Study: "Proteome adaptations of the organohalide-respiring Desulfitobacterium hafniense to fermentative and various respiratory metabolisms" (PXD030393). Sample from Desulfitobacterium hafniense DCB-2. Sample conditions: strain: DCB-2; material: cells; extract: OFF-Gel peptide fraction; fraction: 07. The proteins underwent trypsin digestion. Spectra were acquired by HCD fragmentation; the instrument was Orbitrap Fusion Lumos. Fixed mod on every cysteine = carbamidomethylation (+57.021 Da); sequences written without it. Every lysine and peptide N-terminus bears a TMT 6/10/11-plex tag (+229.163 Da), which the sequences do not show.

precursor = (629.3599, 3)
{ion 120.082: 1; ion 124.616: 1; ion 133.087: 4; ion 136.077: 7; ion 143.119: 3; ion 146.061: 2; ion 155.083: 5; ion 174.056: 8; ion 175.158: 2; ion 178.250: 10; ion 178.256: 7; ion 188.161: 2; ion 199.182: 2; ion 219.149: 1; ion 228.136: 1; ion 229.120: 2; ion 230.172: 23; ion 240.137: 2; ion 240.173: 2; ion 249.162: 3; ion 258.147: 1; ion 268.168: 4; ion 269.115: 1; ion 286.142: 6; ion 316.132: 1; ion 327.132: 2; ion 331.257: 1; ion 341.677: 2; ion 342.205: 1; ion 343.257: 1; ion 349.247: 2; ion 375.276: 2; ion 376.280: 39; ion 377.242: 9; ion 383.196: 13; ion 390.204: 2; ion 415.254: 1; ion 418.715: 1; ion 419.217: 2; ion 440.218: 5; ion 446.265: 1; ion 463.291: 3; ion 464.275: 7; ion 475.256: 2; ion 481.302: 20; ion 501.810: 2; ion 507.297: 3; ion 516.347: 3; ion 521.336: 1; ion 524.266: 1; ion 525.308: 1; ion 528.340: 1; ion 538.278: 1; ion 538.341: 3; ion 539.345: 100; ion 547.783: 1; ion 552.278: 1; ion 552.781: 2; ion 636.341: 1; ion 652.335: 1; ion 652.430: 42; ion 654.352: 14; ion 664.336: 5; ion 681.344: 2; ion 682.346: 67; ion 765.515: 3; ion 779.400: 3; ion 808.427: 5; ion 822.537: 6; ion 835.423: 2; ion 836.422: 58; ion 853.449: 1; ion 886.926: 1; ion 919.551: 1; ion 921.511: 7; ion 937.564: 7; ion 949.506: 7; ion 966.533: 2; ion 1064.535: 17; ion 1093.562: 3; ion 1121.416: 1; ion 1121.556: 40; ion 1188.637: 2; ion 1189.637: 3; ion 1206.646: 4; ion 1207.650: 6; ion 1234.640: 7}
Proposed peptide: FSW(diox)PGLDGLIYK
Probability correct: 0.90
Chemical formula: C85[13C]8H138N16[15N]2O23; Calculated mass: 1885.0391 Da; Precursor error: +9.9 ppm; Intensity explained: 81%; From protein: L-lactate permease (Dhaf_3406, B8FPJ2); Precursor neutral mass: 1885.058 Da; Residues the ladder does not order: none
Explained peaks:
m/z 120.082: Imm-F
m/z 136.077: Imm-Y
m/z 155.083: internal-PG
m/z 229.120: internal-LD
m/z 230.172: tag ion
m/z 268.168: internal-PGL
m/z 286.142: internal-GLD
m/z 316.132: internal-W(diox)P
m/z 349.247: a1
m/z 376.280: y1
m/z 377.242: b1
m/z 383.196: internal-PGLD
m/z 440.218: internal-PGLDG
m/z 446.265: b2-H2O
m/z 464.275: b2
m/z 521.336: y2-H2O
m/z 539.345: y2
m/z 652.430: y3
m/z 654.352: a3
m/z 664.336: b3-H2O
m/z 682.346: b3
m/z 765.515: y4
m/z 779.400: b4
m/z 808.427: a5
m/z 822.537: y5
m/z 836.422: b5
m/z 919.551: y6-H2O
m/z 921.511: a6
m/z 937.564: y6
m/z 949.506: b6
m/z 1064.535: b7
m/z 1093.562: a8
m/z 1121.556: b8
m/z 1206.646: a9
m/z 1207.650: a9 isotope
m/z 1234.640: b9